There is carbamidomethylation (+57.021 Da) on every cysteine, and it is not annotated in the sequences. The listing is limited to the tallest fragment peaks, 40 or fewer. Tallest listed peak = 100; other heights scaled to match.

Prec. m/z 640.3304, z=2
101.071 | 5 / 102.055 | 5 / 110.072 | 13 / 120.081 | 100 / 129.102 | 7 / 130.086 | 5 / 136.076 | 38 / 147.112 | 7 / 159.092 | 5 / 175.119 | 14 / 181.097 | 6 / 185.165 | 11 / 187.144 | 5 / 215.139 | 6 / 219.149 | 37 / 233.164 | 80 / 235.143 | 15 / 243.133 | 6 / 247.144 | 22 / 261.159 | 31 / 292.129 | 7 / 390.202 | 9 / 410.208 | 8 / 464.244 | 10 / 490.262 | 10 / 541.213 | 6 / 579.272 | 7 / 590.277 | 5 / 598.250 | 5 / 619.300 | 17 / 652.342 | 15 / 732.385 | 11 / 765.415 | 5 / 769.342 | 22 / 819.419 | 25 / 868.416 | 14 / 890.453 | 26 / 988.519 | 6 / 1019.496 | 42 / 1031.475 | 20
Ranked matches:
- FLEASLEEVSR - very high
PTMs: none
Elemental formula: C56H90N14O20
Share of listed intensity explained: 57%
Bond coverage: 7 of 10
From protein: Helicase SRCAP (SRCAP, Q6ZRS2)
Residues: 2319-2329
Species: Homo sapiens
Assignments:
120.081	imm. F
233.164	a2
1019.496	y9
261.159	b2
890.453	y8
819.419	y7
619.300	y5
175.119	y1
732.385	y6
490.262	y4
390.202	b3
410.208	y7++
243.133	int LE
215.139	int LE-CO
102.055	imm. E

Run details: The sample derives from Homo sapiens. Proteins were cut into peptides with trypsin. For these spectra the fragmentation method was HCD.